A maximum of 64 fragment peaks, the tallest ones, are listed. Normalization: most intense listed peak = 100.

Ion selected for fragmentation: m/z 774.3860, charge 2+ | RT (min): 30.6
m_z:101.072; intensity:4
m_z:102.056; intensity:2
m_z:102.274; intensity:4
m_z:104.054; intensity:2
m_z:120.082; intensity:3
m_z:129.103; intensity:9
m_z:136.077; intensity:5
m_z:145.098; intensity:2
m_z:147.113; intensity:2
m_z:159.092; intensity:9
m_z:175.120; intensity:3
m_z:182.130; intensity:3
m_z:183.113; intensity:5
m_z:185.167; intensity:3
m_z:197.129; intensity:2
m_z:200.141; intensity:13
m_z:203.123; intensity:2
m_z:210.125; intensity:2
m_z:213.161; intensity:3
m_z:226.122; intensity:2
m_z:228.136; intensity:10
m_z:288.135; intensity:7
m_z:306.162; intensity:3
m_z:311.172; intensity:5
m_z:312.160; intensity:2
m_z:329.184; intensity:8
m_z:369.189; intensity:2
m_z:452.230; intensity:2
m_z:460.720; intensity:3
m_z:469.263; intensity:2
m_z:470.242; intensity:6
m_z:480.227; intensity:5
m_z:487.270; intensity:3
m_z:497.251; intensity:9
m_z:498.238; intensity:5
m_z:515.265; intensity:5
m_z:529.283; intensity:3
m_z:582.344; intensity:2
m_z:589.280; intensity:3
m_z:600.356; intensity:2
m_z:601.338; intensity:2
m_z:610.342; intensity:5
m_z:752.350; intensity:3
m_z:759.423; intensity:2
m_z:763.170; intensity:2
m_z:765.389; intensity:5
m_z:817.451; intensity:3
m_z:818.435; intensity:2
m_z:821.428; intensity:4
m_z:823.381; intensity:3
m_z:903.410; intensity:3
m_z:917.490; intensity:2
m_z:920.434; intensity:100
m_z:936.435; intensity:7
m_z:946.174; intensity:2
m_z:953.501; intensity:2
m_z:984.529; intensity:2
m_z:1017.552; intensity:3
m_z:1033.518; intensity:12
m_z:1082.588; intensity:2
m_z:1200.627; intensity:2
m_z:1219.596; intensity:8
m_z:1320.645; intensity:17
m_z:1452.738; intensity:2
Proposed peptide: QVTWIPAYGPEMR
Confidence: 90%
Modifications: none | Molecular formula: C71H106N18O19S | Precursor mass error: -1.8 ppm | Intensity explained: 72% | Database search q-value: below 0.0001 | Protein's organism: Acididesulfobacillus acetoxydans | Neutral mass: 1546.757 Da | Residues whose order the peaks leave open: Q1-V2, G9-E11
Assignments: {"y1": 175.12, "y2": 306.16, "y5": 589.28, "y6": 752.35, "y7": 823.38, "y8": 920.43, "y8^2": 460.72, "y9": 1033.52, "y10": 1219.60, "y11": 1320.65, "b2": 228.14, "b3": 329.18, "b4": 515.27, "y8-NH3": 903.41, "b2-H2O": 210.13, "b3-H2O": 311.17, "b3-NH3": 312.16, "b4-H2O": 497.25, "b4-NH3": 498.24, "b5-H2O": 610.34, "a1": 101.07, "a2": 200.14, "a4": 487.27, "precursor-H2O^2": 765.39, "internal TW": 288.14, "imm E": 102.06, "imm M": 104.05, "imm Y": 136.08, "imm W": 159.09}

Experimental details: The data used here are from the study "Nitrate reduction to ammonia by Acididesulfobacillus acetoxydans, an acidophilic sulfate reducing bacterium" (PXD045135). The sample derives from Acididesulfobacillus acetoxydans. Sample conditions: strain: DSM 29876; material: cells; medium: anoxic basal medium with glycerol and yeast extract; time: mid-exponential phase; treatment: nitrate as electron acceptor (20 mM nitrate). Protease used: trypsin. Run on Orbitrap Exploris 480, fragmented with HCD.